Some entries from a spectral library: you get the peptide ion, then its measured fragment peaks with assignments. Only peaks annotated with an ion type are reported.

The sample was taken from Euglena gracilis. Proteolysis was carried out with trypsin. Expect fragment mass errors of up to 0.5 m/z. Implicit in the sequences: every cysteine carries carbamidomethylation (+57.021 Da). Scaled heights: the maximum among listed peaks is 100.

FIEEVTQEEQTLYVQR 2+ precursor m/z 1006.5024
303.14; 13% [y2]
390.18; 12% [b3]
402.22; 50% [y3]
519.22; 20% [b4]
565.28; 100% [y4]
566.28; 8% [y4 isotope]
574.23; 7% [y9-H2O++]
618.29; 10% [b5]
678.37; 19% [y5]
701.25; 7% [b6-H2O]
719.33; 18% [b6]
720.34; 8% [b6 isotope]
779.42; 10% [y6]
847.40; 13% [b7]
848.42; 7% [b7 isotope]
907.48; 14% [y7]
998.48; 11% [p-NH3++]
1036.54; 27% [y8]
1165.57; 7% [y9]
1293.63; 11% [y10]
Conf.: 0.99

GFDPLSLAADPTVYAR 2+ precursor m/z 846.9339
409.19; 31% [y3]
417.14; 19% [b4]
502.24; 18% [a5]
530.23; 17% [b5]
599.25; 10% [b6-H2O]
617.27; 44% [b6]
618.27; 17% [b6 isotope]
687.35; 95% [y13++]
706.37; 78% [y6]
707.37; 31% [y6 isotope]
712.35; 40% [b7-H2O]
730.35; 45% [b7]
731.36; 21% [b7 isotope]
744.87; 19% [y14++]
801.40; 51% [b8]
802.40; 18% [b8 isotope]
821.40; 51% [y7]
822.40; 16% [y7 isotope]
872.43; 18% [b9]
892.44; 83% [y8]
893.44; 47% [y8 isotope]
963.48; 100% [y9]
964.48; 38% [y9 isotope]
1076.57; 34% [y10]
1077.57; 23% [y10 isotope]
1163.60; 36% [y11]
1164.60; 20% [y11 isotope]
Conf.: 0.99

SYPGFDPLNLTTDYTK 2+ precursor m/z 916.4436
223.08; 1% [a2]
348.13; 1% [b3]
387.13; 1% [b4-H2O]
411.19; 3% [y3]
526.22; 2% [y4]
534.21; 3% [b5-H2O]
552.22; 3% [b5]
627.29; 4% [y5]
667.25; 2% [b6]
728.32; 7% [y6]
729.33; 1% [y6 isotope]
782.37; 2% [y14-H2O++]
791.37; 100% [y14++]
841.41; 2% [y7]
1165.61; 10% [y10]
1166.61; 7% [y10 isotope]
1280.64; 3% [y11]
1281.64; 3% [y11 isotope]
Conf.: 0.99